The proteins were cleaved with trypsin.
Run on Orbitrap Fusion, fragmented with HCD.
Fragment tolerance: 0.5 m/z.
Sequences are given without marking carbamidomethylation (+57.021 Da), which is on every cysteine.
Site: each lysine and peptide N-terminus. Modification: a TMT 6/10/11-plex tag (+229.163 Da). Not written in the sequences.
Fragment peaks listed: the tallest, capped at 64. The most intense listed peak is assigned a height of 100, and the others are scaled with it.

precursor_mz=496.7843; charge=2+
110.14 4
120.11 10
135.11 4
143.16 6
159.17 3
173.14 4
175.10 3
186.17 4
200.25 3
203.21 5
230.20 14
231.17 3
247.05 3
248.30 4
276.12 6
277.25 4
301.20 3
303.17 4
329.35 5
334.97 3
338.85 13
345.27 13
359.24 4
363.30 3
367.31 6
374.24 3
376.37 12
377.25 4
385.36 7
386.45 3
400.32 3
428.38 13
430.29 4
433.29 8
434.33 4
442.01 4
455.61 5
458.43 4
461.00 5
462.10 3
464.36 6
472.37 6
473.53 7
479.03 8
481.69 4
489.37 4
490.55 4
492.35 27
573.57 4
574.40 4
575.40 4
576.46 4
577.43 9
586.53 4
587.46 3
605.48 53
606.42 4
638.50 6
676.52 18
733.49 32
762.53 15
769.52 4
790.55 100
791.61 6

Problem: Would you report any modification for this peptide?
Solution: Nope.

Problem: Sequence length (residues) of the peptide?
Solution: 8 residues.

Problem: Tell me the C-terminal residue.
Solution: It is alanine (A).

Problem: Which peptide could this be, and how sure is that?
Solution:
- DFLAGGIA [0.99]

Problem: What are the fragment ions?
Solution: y2 203.21, b1 345.27, b2 492.35, b3 605.48, b4 676.52, b5 733.49, b6 790.55, a2 464.36, a3 577.43, a6 762.53, immonium F 120.11, b3 isotope 606.42, b6 isotope 791.61